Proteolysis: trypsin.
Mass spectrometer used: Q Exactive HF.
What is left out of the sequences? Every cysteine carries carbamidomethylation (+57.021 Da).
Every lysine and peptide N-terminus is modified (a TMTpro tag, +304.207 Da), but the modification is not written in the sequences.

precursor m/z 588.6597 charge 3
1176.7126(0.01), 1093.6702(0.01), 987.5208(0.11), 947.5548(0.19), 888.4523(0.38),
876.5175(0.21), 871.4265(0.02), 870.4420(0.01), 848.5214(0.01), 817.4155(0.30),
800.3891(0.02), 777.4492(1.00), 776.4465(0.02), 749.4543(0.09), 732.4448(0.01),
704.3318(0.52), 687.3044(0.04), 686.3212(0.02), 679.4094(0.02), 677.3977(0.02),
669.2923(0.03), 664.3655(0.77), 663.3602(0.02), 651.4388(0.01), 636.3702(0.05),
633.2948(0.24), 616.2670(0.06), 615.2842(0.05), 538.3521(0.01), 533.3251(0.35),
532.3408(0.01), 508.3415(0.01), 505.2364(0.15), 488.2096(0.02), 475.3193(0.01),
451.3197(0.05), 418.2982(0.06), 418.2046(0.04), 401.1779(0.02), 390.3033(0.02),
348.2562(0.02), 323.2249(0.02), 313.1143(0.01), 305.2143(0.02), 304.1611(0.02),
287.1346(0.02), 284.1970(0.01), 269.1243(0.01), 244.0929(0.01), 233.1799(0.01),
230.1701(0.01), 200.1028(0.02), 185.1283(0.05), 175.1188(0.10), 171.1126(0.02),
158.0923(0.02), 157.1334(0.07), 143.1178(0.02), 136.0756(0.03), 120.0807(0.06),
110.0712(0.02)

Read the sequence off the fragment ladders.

The precursor ion at m/z 588.6597 carries charge 3+, so its neutral mass is 1762.957 Da.

From the C-terminus, the y series, with water plus one proton (19.018) as its origin:
y1 175.1188: +156.1010 = R
y2 304.1611: +129.0423 = E
y3 418.2046: +114.0435 = N
y4 505.2364: +87.0318 = S
y5 633.2948: +128.0584 = Q
y6 704.3318: +71.0370 = A
y7 817.4155: +113.0837 = L/I
y8 888.4523: +71.0368 = A
y9 987.5208: +99.0685 = V
The last y ion falls 776.44 short of MH+, which corresponds to unidentified residues

Stepping through the b ions from the N-terminus, beginning from a proton (1.007):
b1 418.2982: +417.2909 = L/I with the terminal +304.21
b2 533.3251: +115.0269 = D
b3 664.3655: +131.0404 = M
b4 777.4492: +113.0837 = L/I
b5 876.5175: +99.0683 = V
b6 947.5548: +71.0373 = A

Peptide match LDMLVALAQSNER; calc. mass 1762.957 Da. Note that the steps do not separate L from I.

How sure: very strong
Interpreted peaks:
175.1188 y1
304.1611 y2
418.2046 y3
505.2364 y4
633.2948 y5
704.3318 y6
817.4155 y7
888.4523 y8
987.5208 y9
418.2982 b1
533.3251 b2
664.3655 b3
777.4492 b4
876.5175 b5
947.5548 b6
158.0923 y1-NH3
287.1346 y2-NH3
401.1779 y3-NH3
488.2096 y4-NH3
615.2842 y5-H2O
616.2670 y5-NH3
686.3212 y6-H2O
687.3044 y6-NH3
800.3891 y7-NH3
870.4420 y8-H2O
871.4265 y8-NH3
390.3033 a1
636.3702 a3
749.4543 a4
848.5214 a5
143.1178 internal VA-CO
157.1334 internal AL-CO
171.1126 internal VA
185.1283 internal AL
200.1028 internal AQ
244.0929 internal NE
284.1970 internal LVA
305.2143 tag ion